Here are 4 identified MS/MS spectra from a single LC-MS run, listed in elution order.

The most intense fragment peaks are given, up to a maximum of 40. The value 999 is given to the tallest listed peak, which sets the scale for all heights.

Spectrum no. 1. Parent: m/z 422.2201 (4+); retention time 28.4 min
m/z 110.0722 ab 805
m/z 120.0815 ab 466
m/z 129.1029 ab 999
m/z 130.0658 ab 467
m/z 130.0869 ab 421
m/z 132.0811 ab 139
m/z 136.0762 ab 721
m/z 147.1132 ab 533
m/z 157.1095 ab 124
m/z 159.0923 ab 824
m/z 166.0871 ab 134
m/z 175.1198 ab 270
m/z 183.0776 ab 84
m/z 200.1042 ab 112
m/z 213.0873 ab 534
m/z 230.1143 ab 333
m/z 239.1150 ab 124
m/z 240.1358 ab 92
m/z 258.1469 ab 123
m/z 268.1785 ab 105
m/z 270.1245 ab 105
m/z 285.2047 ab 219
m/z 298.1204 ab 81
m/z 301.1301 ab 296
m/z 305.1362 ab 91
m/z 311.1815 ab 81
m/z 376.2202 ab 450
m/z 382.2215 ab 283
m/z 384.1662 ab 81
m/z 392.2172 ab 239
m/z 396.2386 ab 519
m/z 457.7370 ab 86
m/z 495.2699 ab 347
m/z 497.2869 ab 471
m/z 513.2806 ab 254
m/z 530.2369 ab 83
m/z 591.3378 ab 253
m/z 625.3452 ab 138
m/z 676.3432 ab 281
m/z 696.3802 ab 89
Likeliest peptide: RKPDQWAQYHTQK (almost certain)
Precursor mass error: +4.7 ppm
Annotation: 147.11 [y1], 376.22 [y3], 513.28 [y4], 676.34 [y5], 285.20 [b2], 497.29 [b4], 625.35 [b5], 129.10 [y1-H2O], 130.09 [y1-NH3], 258.15 [y2-NH3], 495.27 [y4-H2O], 268.18 [b2-NH3], 200.10 [internal AQ], 213.09 [internal PD], 230.11 [internal TQ], 239.12 [internal HT], 301.13 [internal YH], 530.24 [internal QYHT], 110.07 [Imm-H], 136.08 [Imm-Y], 159.09 [Imm-W]

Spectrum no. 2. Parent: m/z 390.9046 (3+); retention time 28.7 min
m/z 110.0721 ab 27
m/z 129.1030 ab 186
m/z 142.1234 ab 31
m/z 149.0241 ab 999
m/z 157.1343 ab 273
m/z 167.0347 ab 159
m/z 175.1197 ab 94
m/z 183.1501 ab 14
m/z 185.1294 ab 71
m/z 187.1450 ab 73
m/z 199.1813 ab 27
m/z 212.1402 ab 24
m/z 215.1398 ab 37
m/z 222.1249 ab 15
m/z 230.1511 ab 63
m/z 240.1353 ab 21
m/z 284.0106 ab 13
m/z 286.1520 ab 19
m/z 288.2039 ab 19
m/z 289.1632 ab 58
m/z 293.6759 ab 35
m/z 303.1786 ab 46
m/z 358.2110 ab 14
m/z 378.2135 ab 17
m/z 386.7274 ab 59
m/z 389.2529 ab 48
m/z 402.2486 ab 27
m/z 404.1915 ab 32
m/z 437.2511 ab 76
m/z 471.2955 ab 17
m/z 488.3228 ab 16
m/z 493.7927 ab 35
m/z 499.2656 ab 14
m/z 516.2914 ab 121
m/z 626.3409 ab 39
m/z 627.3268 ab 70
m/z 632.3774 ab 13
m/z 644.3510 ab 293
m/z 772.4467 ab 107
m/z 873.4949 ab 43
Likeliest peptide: ALITKQNVQR (almost certain)
Precursor mass error: +3.3 ppm
Annotation: 175.12 [y1], 303.18 [y2], 402.25 [y3], 516.29 [y4], 644.35 [y5], 772.45 [y6], 386.73 [y6²⁺], 873.49 [y7], 437.25 [y7²⁺], 493.79 [y8²⁺], 185.13 [b2], 286.15 [y2-NH3], 499.27 [y4-NH3], 627.33 [y5-NH3], 378.21 [y6-NH3²⁺], 157.13 [a2], 187.15 [internal IT-CO], 212.14 [internal TK-H2O], 215.14 [internal IT], 230.15 [internal TK], 358.21 [internal TKQ], 471.30 [internal ITKQ]

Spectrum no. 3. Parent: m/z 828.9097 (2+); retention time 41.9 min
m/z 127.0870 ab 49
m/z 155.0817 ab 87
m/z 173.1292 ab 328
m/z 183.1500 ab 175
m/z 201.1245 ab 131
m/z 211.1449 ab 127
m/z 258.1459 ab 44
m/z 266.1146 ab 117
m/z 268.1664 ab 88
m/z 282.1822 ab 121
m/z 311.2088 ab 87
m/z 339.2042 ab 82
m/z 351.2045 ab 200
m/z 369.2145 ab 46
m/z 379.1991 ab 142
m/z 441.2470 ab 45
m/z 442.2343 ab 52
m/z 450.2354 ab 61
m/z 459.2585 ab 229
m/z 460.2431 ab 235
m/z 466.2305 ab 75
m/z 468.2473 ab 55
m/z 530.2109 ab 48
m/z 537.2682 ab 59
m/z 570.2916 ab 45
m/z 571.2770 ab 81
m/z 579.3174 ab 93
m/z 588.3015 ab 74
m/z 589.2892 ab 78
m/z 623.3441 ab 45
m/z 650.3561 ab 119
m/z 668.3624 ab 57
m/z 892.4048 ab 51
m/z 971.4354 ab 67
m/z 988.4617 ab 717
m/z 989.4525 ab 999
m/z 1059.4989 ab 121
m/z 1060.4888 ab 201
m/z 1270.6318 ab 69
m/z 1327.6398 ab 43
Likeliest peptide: SLEGPLAPSTDEPSQ(deam)K (highly likely)
Precursor mass error: +9.6 ppm
Annotation: 460.24 [y4], 589.29 [y5], 892.40 [y8], 989.45 [y9], 1060.49 [y10], 1270.63 [y12], 1327.64 [y13], 201.12 [b2], 668.36 [b7], 258.15 [y2-H2O], 442.23 [y4-H2O], 571.28 [y5-H2O], 971.44 [y9-H2O], 466.23 [b5-H2O], 579.32 [b6-H2O], 650.36 [b7-H2O], 173.13 [a2], 127.09 [internal GP-CO], 155.08 [internal GP], 183.15 [internal PL-CO], 211.14 [internal PL], 268.17 [internal GPL], 282.18 [internal PLA], 339.20 [internal GPLA], 369.21 [internal LAPS], 530.21 [internal PSTDE]

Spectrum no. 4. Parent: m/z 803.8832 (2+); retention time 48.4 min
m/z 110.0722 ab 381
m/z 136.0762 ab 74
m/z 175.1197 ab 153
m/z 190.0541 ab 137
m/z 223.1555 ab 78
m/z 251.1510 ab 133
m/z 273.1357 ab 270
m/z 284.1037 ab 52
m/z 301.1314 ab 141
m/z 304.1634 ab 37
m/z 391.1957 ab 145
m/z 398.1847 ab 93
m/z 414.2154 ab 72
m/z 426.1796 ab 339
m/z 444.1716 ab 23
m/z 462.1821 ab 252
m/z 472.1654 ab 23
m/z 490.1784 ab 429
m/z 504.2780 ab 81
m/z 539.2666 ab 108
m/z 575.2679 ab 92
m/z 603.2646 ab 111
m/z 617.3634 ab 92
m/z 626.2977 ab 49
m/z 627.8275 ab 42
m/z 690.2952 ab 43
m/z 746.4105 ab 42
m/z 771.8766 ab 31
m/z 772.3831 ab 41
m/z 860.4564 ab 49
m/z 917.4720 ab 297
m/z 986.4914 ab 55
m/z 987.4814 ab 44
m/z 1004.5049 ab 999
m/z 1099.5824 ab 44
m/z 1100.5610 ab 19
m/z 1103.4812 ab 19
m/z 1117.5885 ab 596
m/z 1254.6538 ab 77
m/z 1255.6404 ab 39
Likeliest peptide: (ac)-M(ox)YHLSGNEIISER (almost certain)
Precursor mass error: +3.8 ppm
Annotation: 175.12 [y1], 304.16 [y2], 391.20 [y3], 504.28 [y4], 617.36 [y5], 746.41 [y6], 860.46 [y7], 917.47 [y8], 1004.50 [y9], 1117.59 [y10], 1254.65 [y11], 627.83 [y11²⁺], 190.05 [b1], 490.18 [b3], 603.26 [b4], 690.30 [b5], 1103.48 [b9], 986.49 [y9-H2O], 987.48 [y9-NH3], 1099.58 [y10-H2O], 1100.56 [y10-NH3], 426.18 [b3-CH4SO], 472.17 [b3-H2O], 539.27 [b4-CH4SO], 626.30 [b5-CH4SO], 462.18 [a3], 575.27 [a4], 223.16 [internal HL-CO], 251.15 [internal HL], 273.14 [internal YH-CO], 301.13 [internal YH], 414.22 [internal YHL], 110.07 [Imm-H], 136.08 [Imm-Y]

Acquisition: The sample material stems from Homo sapiens. The enzyme used for digestion was trypsin. These are HCD spectra.